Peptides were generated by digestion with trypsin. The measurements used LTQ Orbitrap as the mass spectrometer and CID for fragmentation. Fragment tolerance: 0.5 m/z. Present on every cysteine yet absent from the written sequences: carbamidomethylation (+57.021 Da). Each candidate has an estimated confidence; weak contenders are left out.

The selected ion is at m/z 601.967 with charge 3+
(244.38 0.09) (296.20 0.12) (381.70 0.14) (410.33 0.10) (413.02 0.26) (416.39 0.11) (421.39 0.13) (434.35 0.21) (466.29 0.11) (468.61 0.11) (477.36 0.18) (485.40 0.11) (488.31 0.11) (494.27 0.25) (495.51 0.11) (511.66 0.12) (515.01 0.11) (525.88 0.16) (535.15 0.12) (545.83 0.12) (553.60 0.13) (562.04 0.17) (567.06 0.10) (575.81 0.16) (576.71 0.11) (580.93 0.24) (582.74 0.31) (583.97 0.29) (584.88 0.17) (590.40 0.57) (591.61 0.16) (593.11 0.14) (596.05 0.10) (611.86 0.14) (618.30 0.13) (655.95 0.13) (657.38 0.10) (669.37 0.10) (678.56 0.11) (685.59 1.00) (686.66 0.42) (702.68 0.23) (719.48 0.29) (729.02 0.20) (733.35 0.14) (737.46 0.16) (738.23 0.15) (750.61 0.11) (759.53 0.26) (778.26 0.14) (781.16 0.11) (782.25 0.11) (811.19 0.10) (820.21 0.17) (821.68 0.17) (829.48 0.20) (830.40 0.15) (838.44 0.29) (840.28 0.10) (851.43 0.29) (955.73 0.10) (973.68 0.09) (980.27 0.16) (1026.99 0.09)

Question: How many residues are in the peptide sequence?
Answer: 16 amino acid residues.

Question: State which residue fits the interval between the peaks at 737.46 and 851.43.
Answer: Gap of 113.97 observed, consistent with residue mass 114.04 for asparagine (N).

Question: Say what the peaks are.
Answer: y4 434.35; y7 737.46; y8 851.43; y12²⁺ 655.95; y14²⁺ 781.16; b4 494.27; b7²⁺ 413.02; b12²⁺ 685.59; b15²⁺ 829.48; y6-H2O 618.30; b8²⁺ or b4-NH3 477.36

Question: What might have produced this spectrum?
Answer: SRHISKDENTSDLSSK, 99%

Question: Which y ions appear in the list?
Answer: y4, y7, y8, y12 and y14.

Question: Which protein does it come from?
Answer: Beta-ketoacyl-[acyl-carrier-protein] synthase III (fabH, A0A2T5IKG6), residues 43 to 58.